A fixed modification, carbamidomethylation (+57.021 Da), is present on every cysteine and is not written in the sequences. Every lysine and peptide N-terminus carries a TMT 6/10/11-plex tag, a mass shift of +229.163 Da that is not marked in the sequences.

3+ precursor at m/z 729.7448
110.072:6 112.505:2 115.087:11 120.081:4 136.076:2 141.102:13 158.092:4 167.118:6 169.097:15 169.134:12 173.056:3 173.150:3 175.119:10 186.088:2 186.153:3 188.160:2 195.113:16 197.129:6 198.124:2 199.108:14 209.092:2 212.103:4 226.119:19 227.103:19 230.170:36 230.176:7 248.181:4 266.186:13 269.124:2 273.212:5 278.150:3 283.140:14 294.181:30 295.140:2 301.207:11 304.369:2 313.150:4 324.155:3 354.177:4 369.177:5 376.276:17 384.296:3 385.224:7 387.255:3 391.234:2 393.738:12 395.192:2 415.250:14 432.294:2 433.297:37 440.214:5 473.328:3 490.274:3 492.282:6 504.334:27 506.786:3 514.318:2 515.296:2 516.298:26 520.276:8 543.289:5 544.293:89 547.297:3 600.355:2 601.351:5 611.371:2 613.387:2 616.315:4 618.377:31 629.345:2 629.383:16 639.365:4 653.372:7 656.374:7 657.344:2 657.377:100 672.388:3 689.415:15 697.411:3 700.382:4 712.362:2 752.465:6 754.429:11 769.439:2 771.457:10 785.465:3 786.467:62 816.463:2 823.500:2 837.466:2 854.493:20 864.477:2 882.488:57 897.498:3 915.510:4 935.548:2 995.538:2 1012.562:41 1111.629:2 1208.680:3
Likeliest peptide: ANELPQPPVPEPANAGK (prob. 0.99)
Formula: C92[13C]8H161N23[15N]2O29
Precursor error: +1.1 ppm
Explained intensity: 83%
Bonds covered: 16 of 16
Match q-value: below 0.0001
From protein: General transcription factor II-I (GTF2I, P78347)
Measured neutral mass: 2186.213 Da
Residues whose order the peaks leave open: none
Peak labels: 657.377 [b4], 544.293 [b3], 786.467 [y6], 882.488 [b6], 1012.562 [y8], 433.297 [y2], 230.170 [whole tag], 618.377 [y4], 294.181 [internal-PPV], 504.334 [y3], 516.298 [a3], 854.493 [a6], 226.119 [internal-PQ], 227.103 [internal-PE], 376.276 [y1], 195.113 [internal-PP], 629.383 [a4], 689.415 [y5], 169.097 [internal-PA], 283.140 [internal-PAN], 199.108 [internal-PE-28], 415.250 [b2], 141.102 [internal-PA-28], 393.738 [y6^2], 169.134 [internal-PV-28], 754.429 [b5], 301.207 [b1], 520.276 [internal-PPVPE], 385.224 [y6-17^2], 653.372 [y11^2], 167.118 [internal-PP-28], 197.129 [internal-PV], 273.212 [a1], 601.351 [y4-17], 915.510 [y7], 639.365 [b4-18], 158.092 [internal-AN-28], 354.177 [internal-PANA], 672.388 [y5-17], 387.255 [a2], 506.786 [y8^2], 1208.680 [y10], 324.155 [internal-PEP], 897.498 [y7-18], 995.538 [y8-17], 391.234 [internal-PPVP], 1111.629 [y9], 198.124 [internal-PQ-28], 209.092 [internal-PE-18], 186.088 [internal-AN], 769.439 [y6-17], 395.192 [internal-PEPA], 864.477 [b6-18]

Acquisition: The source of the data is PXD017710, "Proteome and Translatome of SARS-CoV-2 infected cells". The sample material stems from Homo sapiens. Experimental condition: run type: fraction series; material: cells; fraction: 4. The protease here was trypsin. How were the spectra acquired? On Q Exactive HF, using HCD.